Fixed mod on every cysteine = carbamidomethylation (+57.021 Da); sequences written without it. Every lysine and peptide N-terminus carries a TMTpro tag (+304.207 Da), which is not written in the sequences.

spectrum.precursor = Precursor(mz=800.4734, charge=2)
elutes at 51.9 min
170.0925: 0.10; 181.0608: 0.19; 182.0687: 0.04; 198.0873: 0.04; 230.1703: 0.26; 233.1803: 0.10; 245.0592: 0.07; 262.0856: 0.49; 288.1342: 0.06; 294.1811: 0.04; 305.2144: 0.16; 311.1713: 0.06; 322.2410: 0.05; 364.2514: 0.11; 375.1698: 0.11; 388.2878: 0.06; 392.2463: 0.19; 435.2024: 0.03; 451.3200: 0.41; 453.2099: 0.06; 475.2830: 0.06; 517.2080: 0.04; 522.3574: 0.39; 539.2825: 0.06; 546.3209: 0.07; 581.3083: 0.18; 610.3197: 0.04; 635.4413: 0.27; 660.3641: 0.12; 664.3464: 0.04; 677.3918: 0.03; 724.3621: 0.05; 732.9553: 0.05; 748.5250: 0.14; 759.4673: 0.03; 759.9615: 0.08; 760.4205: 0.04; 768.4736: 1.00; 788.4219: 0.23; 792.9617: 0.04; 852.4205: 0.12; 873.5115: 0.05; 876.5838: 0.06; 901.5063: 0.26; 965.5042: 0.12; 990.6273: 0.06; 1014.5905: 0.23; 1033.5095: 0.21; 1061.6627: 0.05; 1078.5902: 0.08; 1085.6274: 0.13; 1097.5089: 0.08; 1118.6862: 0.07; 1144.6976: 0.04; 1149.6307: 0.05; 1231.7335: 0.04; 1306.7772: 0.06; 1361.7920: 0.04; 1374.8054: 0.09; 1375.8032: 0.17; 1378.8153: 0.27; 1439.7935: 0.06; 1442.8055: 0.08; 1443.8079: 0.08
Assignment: SM[+15.9949]ANQLLAK
Confidence in the match: 99%
Next best: none found
Modifications: oxidation on M2; Matched intensity: 56%; Organism: Homo sapiens; Order not shown by the fragments: none
What each peak is:
170.0925: 0.10 ?; 181.0608: 0.19 ?; 182.0687: 0.04 ?; 198.0873: 0.04 ?; 230.1703: 0.26 ?; 233.1803: 0.10 ?; 245.0592: 0.07 ?; 262.0856: 0.49 ?; 288.1342: 0.06 ?; 294.1811: 0.04 ?; 305.2144: 0.16 whole tag; 311.1713: 0.06 ?; 322.2410: 0.05 ?; 364.2514: 0.11 a1; 375.1698: 0.11 ?; 388.2878: 0.06 ?; 392.2463: 0.19 b1; 435.2024: 0.03 ?; 451.3200: 0.41 y1; 453.2099: 0.06 ?; 475.2830: 0.06 b2-CH4SO; 517.2080: 0.04 ?; 522.3574: 0.39 y2; 539.2825: 0.06 b2; 546.3209: 0.07 b3-CH4SO; 581.3083: 0.18 ?; 610.3197: 0.04 b3; 635.4413: 0.27 y3; 660.3641: 0.12 b4-CH4SO; 664.3464: 0.04 ?; 677.3918: 0.03 ?; 724.3621: 0.05 b4; 732.9553: 0.05 ?; 748.5250: 0.14 y4; 759.4673: 0.03 ?; 759.9615: 0.08 ?; 760.4205: 0.04 ?; 768.4736: 1.00 precursor-CH4SO++; 788.4219: 0.23 b5-CH4SO; 792.9617: 0.04 ?; 852.4205: 0.12 b5; 873.5115: 0.05 ?; 876.5838: 0.06 y5; 901.5063: 0.26 b6-CH4SO; 965.5042: 0.12 b6; 990.6273: 0.06 y6; 1014.5905: 0.23 b7-CH4SO; 1033.5095: 0.21 ?; 1061.6627: 0.05 y7; 1078.5902: 0.08 b7; 1085.6274: 0.13 b8-CH4SO; 1097.5089: 0.08 ?; 1118.6862: 0.07 ?; 1144.6976: 0.04 y8-CH4SO; 1149.6307: 0.05 b8; 1231.7335: 0.04 ?; 1306.7772: 0.06 ?; 1361.7920: 0.04 ?; 1374.8054: 0.09 ?; 1375.8032: 0.17 ?; 1378.8153: 0.27 ?; 1439.7935: 0.06 ?; 1442.8055: 0.08 ?; 1443.8079: 0.08 ?

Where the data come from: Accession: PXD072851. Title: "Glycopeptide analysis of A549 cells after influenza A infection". Experimental condition: organism: Homo sapiens; influenza A virus; strain: A549; material: cells; fraction: F14. Digestion protease: trypsin. The fragments were produced by HCD.